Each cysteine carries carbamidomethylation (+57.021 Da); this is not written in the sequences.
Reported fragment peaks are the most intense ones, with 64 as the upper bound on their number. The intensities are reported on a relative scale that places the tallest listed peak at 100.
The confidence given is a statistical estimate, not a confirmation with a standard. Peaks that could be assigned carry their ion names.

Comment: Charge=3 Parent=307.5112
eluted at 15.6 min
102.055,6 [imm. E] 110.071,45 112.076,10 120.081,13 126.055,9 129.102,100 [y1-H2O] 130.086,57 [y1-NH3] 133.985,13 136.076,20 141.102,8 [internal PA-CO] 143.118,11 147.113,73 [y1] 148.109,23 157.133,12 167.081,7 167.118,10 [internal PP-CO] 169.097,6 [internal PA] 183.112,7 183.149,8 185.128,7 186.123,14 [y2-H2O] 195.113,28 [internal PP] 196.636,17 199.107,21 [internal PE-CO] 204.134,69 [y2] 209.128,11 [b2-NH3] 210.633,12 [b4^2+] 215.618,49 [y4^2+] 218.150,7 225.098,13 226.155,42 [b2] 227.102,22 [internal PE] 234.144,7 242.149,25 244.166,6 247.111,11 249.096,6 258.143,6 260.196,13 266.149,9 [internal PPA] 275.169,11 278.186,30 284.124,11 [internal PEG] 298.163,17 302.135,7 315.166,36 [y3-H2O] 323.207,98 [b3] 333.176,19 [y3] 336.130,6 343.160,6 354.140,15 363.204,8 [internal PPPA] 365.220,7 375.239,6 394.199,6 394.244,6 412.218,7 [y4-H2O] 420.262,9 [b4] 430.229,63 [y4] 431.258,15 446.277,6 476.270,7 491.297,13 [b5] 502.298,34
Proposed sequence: KPPPAPEGK
Probability: 0.99
Modifications: none
Chemical formula: C42H69N11O12
Bonds covered: 7 of 8
Protein: La-related protein 1 (LARP1, Q6PKG0)
Residues: 28-36
Precursor neutral mass: 919.512 Da

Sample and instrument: Taxon: Homo sapiens. Recorded for this sample: material: colorectal tissue, microdissected cells (FFPE); clinical group: adenoma. Proteins were proteolysed with trypsin. Fragmentation by HCD.